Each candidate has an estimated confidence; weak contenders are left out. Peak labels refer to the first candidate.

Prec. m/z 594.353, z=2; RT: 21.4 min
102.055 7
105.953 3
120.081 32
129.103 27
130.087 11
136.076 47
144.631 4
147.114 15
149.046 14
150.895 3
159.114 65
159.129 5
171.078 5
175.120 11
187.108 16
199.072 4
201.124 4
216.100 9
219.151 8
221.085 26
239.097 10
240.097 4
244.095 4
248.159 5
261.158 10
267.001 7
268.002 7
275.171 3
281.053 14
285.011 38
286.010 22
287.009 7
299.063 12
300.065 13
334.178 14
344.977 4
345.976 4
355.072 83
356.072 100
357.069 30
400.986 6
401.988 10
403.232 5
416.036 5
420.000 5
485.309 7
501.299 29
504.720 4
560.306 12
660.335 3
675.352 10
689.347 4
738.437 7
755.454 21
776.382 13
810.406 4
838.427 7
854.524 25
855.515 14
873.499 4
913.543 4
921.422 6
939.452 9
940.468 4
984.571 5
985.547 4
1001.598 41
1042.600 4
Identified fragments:
120.081,immonium F
129.103,y1-H2O
130.087,y1-NH3
147.114,y1
159.114,a2
187.108,b2
275.171,y2
334.178,b3
485.309,y4
501.299,y8 2+
738.437,y6-NH3
755.454,y6
854.524,y7
984.571,y8-NH3
1001.598,y8
Top hit: SVFVNRPLQK, firm
Modified residues: none; Intensity explained: 33%; Bond coverage: 6 of 9; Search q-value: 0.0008; Protein match: Alpha-ketoglutarate dehydrogenase subunit 4, mitochondrial (YMR31, P19955); Protein positions: 82-91; Cleavage: one end was not made by the enzyme

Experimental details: Species of origin: Saccharomyces cerevisiae. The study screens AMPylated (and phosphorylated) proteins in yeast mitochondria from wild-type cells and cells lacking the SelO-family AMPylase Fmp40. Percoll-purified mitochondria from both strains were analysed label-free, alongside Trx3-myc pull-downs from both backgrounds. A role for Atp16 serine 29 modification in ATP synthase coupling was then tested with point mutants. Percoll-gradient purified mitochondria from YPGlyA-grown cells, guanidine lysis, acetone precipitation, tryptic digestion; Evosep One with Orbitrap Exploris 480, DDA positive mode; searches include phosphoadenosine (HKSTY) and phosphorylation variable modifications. Conditions of this sample: material: mitochondria; genotype: wild type; method: Orbitrap Exploris 480, DDA positive mode. The proteins had been digested by trypsin. Dissociation method: HCD.